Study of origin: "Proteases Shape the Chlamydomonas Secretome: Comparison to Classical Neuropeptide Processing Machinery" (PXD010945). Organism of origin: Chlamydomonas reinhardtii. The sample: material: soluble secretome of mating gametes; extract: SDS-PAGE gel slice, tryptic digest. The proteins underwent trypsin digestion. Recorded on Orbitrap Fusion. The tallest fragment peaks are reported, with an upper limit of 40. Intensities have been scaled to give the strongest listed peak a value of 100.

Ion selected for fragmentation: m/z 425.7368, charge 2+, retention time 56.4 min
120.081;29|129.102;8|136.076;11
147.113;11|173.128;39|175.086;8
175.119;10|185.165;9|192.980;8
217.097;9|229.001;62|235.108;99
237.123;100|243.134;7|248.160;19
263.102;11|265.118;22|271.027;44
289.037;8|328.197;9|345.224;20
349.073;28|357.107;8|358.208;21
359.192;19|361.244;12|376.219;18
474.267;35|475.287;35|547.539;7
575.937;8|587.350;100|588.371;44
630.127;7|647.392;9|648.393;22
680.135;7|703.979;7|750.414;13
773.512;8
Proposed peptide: DFLVQTK
P(correct): 0.99
Mods: none | Elemental formula: C39H63N9O12 | Precursor mass error: -0.7 ppm | Taxon: Chlamydomonas reinhardtii | Residues whose order the peaks leave open: D1-F2
Peak identities:
120.081;29 = immonium F|129.102;8 = y1-H2O|136.076;11 = n/a
147.113;11 = y1|173.128;39 = n/a|175.086;8 = n/a
175.119;10 = n/a|185.165;9 = n/a|192.980;8 = n/a
217.097;9 = n/a|229.001;62 = n/a|235.108;99 = a2
237.123;100 = n/a|243.134;7 = n/a|248.160;19 = y2
263.102;11 = b2|265.118;22 = n/a|271.027;44 = n/a
289.037;8 = n/a|328.197;9 = n/a|345.224;20 = n/a
349.073;28 = n/a|357.107;8 = n/a|358.208;21 = y3-H2O
359.192;19 = y3-NH3|361.244;12 = n/a|376.219;18 = y3
474.267;35 = n/a|475.287;35 = y4|547.539;7 = n/a
575.937;8 = n/a|587.350;100 = n/a|588.371;44 = y5
630.127;7 = n/a|647.392;9 = n/a|648.393;22 = n/a
680.135;7 = n/a|703.979;7 = n/a|750.414;13 = n/a
773.512;8 = n/a